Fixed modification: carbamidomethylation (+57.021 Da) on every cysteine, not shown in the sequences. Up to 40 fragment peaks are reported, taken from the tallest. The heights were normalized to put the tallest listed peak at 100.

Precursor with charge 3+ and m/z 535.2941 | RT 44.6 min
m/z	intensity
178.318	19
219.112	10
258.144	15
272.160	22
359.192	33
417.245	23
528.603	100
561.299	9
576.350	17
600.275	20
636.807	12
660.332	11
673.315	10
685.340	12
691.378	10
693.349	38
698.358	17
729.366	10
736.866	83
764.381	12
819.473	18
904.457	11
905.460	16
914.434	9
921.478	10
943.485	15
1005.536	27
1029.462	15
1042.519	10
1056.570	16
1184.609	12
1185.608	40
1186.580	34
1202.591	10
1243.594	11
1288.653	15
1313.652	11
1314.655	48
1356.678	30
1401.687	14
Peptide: STIIVNSDKGVEVSR 0.60 or other 0.40
Ion assignments: no assignments

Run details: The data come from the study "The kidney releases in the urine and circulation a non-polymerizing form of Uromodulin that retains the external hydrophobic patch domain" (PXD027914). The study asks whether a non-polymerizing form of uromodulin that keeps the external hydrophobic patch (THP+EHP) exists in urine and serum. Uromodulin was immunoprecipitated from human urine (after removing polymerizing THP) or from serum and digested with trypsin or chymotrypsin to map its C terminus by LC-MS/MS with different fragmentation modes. Experimental condition: organism: Homo sapiens; method: Orbitrap Fusion Lumos, trypsin digest, EThcD. For digestion, trypsin was used. The spectra were recorded with EThcD fragmentation.